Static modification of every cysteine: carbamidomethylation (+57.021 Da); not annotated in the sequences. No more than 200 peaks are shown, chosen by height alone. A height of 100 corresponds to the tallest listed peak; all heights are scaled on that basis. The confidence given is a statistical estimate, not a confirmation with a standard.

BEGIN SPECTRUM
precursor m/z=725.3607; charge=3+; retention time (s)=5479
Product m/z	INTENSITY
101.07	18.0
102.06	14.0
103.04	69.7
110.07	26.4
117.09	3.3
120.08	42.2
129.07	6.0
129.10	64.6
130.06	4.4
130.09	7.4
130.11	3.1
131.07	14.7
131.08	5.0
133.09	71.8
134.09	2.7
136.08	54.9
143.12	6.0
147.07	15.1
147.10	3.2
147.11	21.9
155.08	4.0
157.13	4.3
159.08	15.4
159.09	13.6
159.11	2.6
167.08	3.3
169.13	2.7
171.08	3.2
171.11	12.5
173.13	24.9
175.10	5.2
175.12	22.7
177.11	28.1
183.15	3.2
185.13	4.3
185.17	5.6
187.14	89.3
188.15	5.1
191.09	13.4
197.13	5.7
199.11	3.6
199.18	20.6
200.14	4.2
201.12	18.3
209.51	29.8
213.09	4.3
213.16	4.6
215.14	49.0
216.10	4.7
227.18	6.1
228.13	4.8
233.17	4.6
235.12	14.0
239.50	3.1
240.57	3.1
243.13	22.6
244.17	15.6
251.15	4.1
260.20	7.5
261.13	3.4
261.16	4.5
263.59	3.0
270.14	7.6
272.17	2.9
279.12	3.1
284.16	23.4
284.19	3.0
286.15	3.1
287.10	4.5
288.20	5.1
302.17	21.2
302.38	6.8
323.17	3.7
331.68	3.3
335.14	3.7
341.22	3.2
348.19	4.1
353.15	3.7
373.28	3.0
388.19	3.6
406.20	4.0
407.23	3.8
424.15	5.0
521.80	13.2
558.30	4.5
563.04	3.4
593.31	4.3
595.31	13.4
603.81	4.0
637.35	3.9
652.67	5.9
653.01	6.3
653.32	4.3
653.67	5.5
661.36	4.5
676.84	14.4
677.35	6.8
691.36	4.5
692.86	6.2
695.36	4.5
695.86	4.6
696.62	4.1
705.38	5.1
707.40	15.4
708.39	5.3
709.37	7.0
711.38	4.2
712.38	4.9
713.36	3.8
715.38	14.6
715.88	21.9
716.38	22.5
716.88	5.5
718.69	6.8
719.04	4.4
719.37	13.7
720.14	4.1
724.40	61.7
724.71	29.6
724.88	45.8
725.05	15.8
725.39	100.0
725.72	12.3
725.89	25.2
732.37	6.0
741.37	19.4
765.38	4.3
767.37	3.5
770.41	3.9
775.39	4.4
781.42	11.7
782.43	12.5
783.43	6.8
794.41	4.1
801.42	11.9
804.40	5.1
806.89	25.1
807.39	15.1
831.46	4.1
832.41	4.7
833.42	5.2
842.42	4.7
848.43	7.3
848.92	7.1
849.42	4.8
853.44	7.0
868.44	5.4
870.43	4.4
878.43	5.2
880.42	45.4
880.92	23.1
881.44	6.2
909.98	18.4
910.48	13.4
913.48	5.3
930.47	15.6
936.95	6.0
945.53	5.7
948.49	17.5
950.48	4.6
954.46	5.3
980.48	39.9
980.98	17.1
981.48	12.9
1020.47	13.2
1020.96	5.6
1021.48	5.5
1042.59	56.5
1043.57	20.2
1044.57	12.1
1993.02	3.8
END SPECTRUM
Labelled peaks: 101.07 Q immonium | 102.06 E immonium | 120.08 F immonium | 129.10 y1-H2O | 130.09 y1-NH3 | 130.11 y1-H2O+i | 136.08 Y immonium | 147.11 y1 | 187.14 a2 | 188.15 a2+i | 197.13 b2-H2O | 215.14 b2 | 260.20 y2 | 284.16 b3-H2O | 302.17 b3 | 424.15 internal MEY | 521.80 y10(2+) | 595.31 y11(2+) | 676.84 y12(2+) | 709.37 y13-CH4SO(2+) | 719.37 p-H2O(3+) | 732.37 y13-H2O(2+) | 741.37 y13(2+) | 804.40 b7-H2O | 806.89 y14(2+) | 807.39 y14(2+)+i | 848.43 y15-CH4SO(2+) | 848.92 y15-CH4SO(2+)+i | 849.42 y15-CH4SO(2+)+2i | 880.42 y15(2+) | 880.92 y15(2+)+i | 936.95 y16(2+) | 945.53 y9 | 948.49 y17-CH4SO(2+) | 980.48 y17(2+) | 980.98 y17(2+)+i | 981.48 y17(2+)+2i | 1042.59 y10
Interpretation: TLSIFMEYM(ox)PGGSIKDQLK
P(correct): 90%
PTMs: oxidation on M9
Molecular formula: C97H156N22O30S2
Calculated mass: 2173.0799 Da
Mass error: -9.0 ppm
Explained intensity: 37%
Cleavages seen: 11 of 18
Protein's organism: Homo sapiens
Neutral mass: 2173.060 Da
Order not fixed by the main ion series: T1-L2, G11-Q17

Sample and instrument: The sample was taken from Homo sapiens. Recorded for this sample: material: cultured breast cancer cells. Protease used: trypsin. The technique used to fragment the peptides was HCD.